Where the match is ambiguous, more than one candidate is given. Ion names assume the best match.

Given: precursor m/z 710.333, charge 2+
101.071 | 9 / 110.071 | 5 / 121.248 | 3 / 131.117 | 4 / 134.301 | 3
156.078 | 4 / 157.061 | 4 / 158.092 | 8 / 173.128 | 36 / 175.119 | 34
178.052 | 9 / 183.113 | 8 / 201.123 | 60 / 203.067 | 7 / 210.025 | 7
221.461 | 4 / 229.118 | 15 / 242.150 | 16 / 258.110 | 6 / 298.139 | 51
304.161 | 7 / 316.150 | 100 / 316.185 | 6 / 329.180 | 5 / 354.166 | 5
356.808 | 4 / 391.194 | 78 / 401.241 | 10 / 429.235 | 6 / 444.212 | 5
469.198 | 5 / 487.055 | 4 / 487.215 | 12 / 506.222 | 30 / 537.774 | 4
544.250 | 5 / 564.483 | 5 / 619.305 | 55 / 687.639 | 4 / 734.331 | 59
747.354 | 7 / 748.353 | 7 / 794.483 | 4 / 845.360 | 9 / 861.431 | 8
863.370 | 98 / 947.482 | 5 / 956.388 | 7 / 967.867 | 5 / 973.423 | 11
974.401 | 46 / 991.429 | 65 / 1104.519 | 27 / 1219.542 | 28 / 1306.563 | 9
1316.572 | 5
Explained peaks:
101.071 → Q immonium
158.092 → y1-17
173.128 → a2
175.119 → y1
183.113 → b2-18
201.123 → b2
203.067 → int(SD)
229.118 → int(DL)
242.150 → int(LQ)
258.110 → int(QE)
298.139 → b3-18
304.161 → y2
316.150 → b3
391.194 → y3
401.241 → a4
429.235 → b4
444.212 → int(SDLQ)
487.215 → y8-18^2
506.222 → y4
544.250 → y9-17^2
619.305 → y5
734.331 → y6
845.360 → y7-18
863.370 → y7
973.423 → y8-18
974.401 → y8-17
991.429 → y8
1104.519 → y9
1219.542 → y10
1306.563 → y11
Call: ISDLQEDLDSER [99%]
Modified residues: none; Monoisotopic mass: 1418.6525 Da; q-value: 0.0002; Protein's organism: Mus musculus; Measured neutral mass: 1418.651 Da; Termini: one end was not made by the enzyme; Residues whose order the peaks leave open: none

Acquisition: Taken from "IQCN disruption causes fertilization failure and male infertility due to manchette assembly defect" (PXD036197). The biological material was derived from Mus musculus. The sample: strain: C57BL/6J; material: testis; time: 8 weeks of age; extract: calmodulin immunoprecipitation eluate. The digest was prepared with trypsin. Spectrometer: Q Exactive HF. The peak lists were processed by MaxQuant, which moves fragments of known charge to their 1+ m/z.